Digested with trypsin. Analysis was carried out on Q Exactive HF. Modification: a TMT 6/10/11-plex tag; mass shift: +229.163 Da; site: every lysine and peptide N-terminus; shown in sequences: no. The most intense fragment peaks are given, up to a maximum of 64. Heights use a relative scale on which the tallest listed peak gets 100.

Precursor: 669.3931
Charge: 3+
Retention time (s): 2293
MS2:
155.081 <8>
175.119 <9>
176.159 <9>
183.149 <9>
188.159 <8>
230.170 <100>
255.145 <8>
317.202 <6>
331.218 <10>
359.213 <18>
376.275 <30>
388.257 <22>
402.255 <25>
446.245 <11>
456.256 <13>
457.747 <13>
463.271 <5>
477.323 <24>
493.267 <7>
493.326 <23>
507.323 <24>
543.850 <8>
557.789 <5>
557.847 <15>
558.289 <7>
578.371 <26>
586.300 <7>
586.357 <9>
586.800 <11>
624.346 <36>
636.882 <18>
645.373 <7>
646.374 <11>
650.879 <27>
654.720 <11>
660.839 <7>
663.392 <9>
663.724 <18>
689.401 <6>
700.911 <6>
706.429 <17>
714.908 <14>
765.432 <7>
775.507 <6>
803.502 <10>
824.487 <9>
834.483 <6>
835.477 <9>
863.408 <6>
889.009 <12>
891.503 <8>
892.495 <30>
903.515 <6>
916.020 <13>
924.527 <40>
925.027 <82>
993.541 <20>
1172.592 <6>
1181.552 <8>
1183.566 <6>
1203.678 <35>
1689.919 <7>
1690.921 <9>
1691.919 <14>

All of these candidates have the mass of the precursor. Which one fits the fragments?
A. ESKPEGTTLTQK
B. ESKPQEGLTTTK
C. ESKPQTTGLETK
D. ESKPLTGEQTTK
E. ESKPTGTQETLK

It's D: ESKPLTGEQTTK. Matches among the b and y ions: 7 for A, 11 for B, 10 for C, 19 for D and 7 for E.

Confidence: confident
Annotation:
* 376.275 = y(1)
* 477.323 = y(2)
* 578.371 = y(3)
* 706.429 = y(4)
* 835.477 = y(5)
* 892.495 = y(6)
* 993.541 = y(7)
* 1203.678 = y(9)
* 824.487 = y(11)++
* 359.213 = b(1)
* 446.245 = b(2)
* 803.502 = b(3)
* 402.255 = b(3)++
* 507.323 = b(5)++
* 557.847 = b(6)++
* 586.357 = b(7)++
* 650.879 = b(8)++
* 714.908 = b(9)++
* 765.432 = b(10)++
* 689.401 = y(4)-NH3
* 331.218 = a(1)
* 775.507 = a(3)
* 663.392 = prec-H2O+++
* 663.724 = prec-NH3+++
* 230.170 = whole tag
Further peaks fit a co-eluting peptide: RGSGTPEAEGPLPAPSPR (3+, m/z 669.02): y(1) 175.119, y(4) 456.256, y(6) 624.346, y(8) 834.483, y(9) 891.503